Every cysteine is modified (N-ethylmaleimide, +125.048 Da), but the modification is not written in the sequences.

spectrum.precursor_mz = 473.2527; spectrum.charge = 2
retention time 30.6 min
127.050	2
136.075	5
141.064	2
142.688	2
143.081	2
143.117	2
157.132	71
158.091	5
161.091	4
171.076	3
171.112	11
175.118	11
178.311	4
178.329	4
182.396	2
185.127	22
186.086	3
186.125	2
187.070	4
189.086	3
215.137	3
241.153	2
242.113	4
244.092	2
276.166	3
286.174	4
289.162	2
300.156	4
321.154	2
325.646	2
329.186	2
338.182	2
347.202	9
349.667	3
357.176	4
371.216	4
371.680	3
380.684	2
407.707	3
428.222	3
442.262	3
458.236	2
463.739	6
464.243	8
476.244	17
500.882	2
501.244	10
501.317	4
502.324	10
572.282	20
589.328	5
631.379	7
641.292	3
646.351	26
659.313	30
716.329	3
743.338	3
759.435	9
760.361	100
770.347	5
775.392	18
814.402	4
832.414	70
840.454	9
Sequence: IGEGLEATR
Match confidence: 0.99
Elemental formula: C39H68N12O15
Calculated monoisotopic mass: 944.4927 Da
Precursor mass error: -2.0 ppm
Matched intensity: 34%
Bonds covered: 8 of 8
Precursor neutral mass: 944.491 Da
Residues the ladder does not order: none
Marked peaks:
  143.117 a2
  158.091 y1-NH3
  171.112 b2
  175.118 y1
  244.092 internal GEG
  276.166 y2
  300.156 b3
  347.202 y3
  357.176 b4
  407.707 y8-H2O 2+
  458.236 y4-H2O
  464.243 prec-H2O 2+
  476.244 y4
  589.328 y5
  646.351 y6
  775.392 y7
  814.402 y8-H2O
  832.414 y8

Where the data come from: Species in the dataset: Yarrowia lipolytica and Rhodotorula toruloides. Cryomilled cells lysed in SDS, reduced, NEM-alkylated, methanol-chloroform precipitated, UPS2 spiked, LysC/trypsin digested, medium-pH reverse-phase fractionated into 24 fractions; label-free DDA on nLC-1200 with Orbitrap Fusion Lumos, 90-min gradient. Experimental condition: strain: IFO0880; material: cells; method: label-free data-dependent acquisition, Orbitrap Fusion Lumos. Proteins were digested with trypsin. Which fragmentation method? HCD.